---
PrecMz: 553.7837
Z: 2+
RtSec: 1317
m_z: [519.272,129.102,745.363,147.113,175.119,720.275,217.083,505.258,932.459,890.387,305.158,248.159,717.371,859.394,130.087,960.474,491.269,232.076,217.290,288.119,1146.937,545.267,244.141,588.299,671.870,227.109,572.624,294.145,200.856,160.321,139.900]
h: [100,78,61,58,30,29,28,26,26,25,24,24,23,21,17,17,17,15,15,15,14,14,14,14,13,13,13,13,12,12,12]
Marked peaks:
y1 +K: 147.113
y2 +T: 248.159
y5 +PEN: 588.299
b2 +SR: 244.141
b4 +FQ: 519.272
b6 +PE: 745.363
y1-H2O: 129.102
y1-NH3: 130.087
a4: 491.269
a6: 717.371
precursor-NH3^2: 545.267
Leading candidate: SRFQPENTK 99%
Modified residues: none; Elemental formula: C47H75N15O16; Theoretical neutral mass: 1105.5516 Da; Bond coverage: 5 of 8; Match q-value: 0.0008; Source protein: Glia-derived nexin (SERPINE2, P07093)

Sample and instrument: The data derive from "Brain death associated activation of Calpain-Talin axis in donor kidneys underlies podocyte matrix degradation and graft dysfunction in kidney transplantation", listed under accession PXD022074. Organism(s): Homo sapiens. Recorded for this sample: run type: fraction series; material: kidney cortex biopsy, pooled; fraction: gel slice 14. Proteolytic enzyme: trypsin. Measured on Q Exactive HF.